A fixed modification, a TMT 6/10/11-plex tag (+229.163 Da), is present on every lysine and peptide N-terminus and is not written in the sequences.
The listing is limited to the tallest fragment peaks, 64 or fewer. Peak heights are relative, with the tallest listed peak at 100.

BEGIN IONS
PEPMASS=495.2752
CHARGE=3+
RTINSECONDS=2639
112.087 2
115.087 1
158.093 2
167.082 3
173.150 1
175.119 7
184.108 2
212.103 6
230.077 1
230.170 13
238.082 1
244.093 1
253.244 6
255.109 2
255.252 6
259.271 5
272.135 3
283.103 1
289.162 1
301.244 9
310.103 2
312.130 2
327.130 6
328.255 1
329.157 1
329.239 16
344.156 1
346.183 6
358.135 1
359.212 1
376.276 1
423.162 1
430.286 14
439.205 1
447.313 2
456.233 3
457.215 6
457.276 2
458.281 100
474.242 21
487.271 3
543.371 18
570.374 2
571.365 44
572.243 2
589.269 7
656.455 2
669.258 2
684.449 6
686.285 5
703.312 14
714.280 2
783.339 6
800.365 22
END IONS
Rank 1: VEIIPNDQGNR, probability 0.99
Mass error: +3.0 ppm
Cleavages seen: 10 of 10
Annotation: 112.087 is R-NH3 immonium | 158.093 is y1-NH3 | 175.119 is y1 | 184.108 is int. PN-CO | 212.103 is int. PN | 230.077 is int. ND | 230.170 is whole tag | 244.093 is int. DQ | 272.135 is y2-NH3 | 289.162 is y2 | 301.244 is a1 | 327.130 is int. PND | 329.157 is y3-NH3 | 329.239 is b1 | 346.183 is y3 | 358.135 is int. NDQ | 430.286 is a2 | 456.233 is y4-H2O | 457.215 is y4-NH3 | 458.281 is b2 | 474.242 is y4 | 543.371 is a3 | 571.365 is b3 | 572.243 is y5-NH3 | 589.269 is y5 | 656.455 is a4 | 684.449 is b4 | 686.285 is y6-NH3 | 703.312 is y6 | 783.339 is y7-NH3 | 800.365 is y7

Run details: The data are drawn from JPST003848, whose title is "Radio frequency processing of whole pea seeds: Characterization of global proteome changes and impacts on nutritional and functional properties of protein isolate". Origin (species): Lathyrus oleraceus subsp. oleraceus. The sample: material: seed protein isolate. Proteolytic enzyme: trypsin. Acquisition was done on Q Exactive.